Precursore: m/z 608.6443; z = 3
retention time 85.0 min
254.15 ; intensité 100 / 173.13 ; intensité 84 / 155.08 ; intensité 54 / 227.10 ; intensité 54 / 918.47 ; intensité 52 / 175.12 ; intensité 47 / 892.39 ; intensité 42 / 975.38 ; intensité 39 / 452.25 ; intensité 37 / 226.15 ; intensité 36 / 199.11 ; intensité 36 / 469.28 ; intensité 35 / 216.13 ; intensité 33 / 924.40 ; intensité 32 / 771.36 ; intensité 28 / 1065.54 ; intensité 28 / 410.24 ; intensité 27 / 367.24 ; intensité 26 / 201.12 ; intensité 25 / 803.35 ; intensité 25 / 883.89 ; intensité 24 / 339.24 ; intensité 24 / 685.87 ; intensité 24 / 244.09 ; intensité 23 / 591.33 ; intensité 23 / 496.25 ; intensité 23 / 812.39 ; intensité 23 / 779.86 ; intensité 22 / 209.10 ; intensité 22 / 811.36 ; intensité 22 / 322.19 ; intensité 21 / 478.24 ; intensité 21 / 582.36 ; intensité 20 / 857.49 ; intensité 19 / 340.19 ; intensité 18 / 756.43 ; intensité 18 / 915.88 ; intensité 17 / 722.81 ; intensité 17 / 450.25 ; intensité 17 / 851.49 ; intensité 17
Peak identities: y1 +R = 175.12; y7 = 918.47; y8 +F = 1065.54; b2 +SL = 201.12; a2 = 173.13
Peptide: SLDTTLQFPYKEPER
Confidence: fairly confident, 90%
Modifications: none
Molecular formula: C82H126N20O27
Theoretical neutral mass: 1822.9101 Da
Bond coverage: 4 of 14
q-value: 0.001
From protein: Proto-oncogene vav (Vav1, P27870)
Location: 756-770
Precursor neutral mass: 1822.911 Da

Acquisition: Sample: Mus musculus. Proteins were digested with trypsin. The instrument in this experiment was Orbitrap Exploris 480; ions were fragmented by HCD.